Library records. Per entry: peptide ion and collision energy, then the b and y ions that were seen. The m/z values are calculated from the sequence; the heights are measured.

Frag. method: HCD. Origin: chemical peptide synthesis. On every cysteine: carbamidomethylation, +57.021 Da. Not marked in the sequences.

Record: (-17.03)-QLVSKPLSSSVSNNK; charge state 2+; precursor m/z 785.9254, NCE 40
147.113;340 (y1)
225.123;100 (b2)
261.156;549 (y2)
324.192;320 (b3)
375.199;330 (y3)
411.224;250 (b4)
462.231;999 (y4)
516.770;20 (y10++)
539.319;30 (b5)
561.299;230 (y5)
580.817;30 (y11++)
636.372;90 (b6)
648.331;200 (y6)
735.363;210 (y7)
749.456;40 (b7)
822.395;340 (y8)
935.479;130 (y9)
1010.552;20 (b10)
1032.532;719 (y10)
1160.627;30 (y11)
1247.659;20 (y12)

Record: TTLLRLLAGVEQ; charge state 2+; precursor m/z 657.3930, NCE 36
147.076;999 (y1)
203.103;116 (b2)
276.119;221 (y2)
316.187;53 (b3)
503.246;53 (y5)
584.358;53 (b11++)
585.372;158 (b5)
698.456;137 (b6)
811.540;347 (b7)
882.577;294 (b8)
885.515;84 (y8)
939.599;673 (b9)
998.599;105 (y9)
1038.667;421 (b10)
1111.683;63 (y10)
1167.710;389 (b11)

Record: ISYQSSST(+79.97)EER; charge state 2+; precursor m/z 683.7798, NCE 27
201.123;200 (b2)
304.162;110 (y2)
433.204;110 (y3)
492.245;120 (b4)
579.277;60 (b5)
583.722;410 (y9++)
627.238;90 (y10++)
701.250;90 (y5)
788.282;300 (y6)
875.314;999 (y7)
1003.373;70 (y8)
1166.436;230 (y9)
1253.468;210 (y10)

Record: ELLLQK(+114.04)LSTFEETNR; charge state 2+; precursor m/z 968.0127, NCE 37
175.119;320 (y1)
243.134;749 (b2)
356.218;470 (b3)
390.210;260 (y3)
519.252;170 (y4)
648.295;130 (y5)
795.363;180 (y6)
896.411;240 (y7)
983.443;889 (y8)
1096.527;999 (y9)
1338.665;639 (y10)
1466.723;310 (y11)

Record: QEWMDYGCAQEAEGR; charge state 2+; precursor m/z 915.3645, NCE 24
175.119;35 (y1)
232.140;263 (y2)
258.108;280 (b2)
361.183;140 (y3)
432.220;228 (y4)
444.188;280 (b3)
561.263;210 (y5)
570.741;35 (y10++)
575.228;88 (b4)
689.321;175 (y6)
693.774;70 (y12++)
760.358;263 (y7)
786.814;333 (y13++)
853.319;88 (b6)
910.340;35 (b7)
920.389;193 (y8)
977.411;999 (y9)
1070.371;35 (b8)
1140.474;491 (y10)
1255.501;543 (y11)
1386.541;228 (y12)
1572.621;105 (y13)

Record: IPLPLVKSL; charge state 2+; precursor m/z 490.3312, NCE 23
132.102;40 (y1)
211.144;480 (b2)
219.134;110 (y2)
324.228;320 (b3)
328.721;150 (y6++)
347.229;70 (y3)
381.268;10 (b7++)
385.263;190 (y7++)
421.281;20 (b4)
424.784;60 (b8++)
433.789;929 (y8++)
446.297;30 (y4)
534.365;10 (b5)
559.381;30 (y5)
633.433;60 (b6)
656.434;999 (y6)
761.528;100 (b7)
769.518;280 (y7)
848.560;30 (b8)
866.571;230 (y8)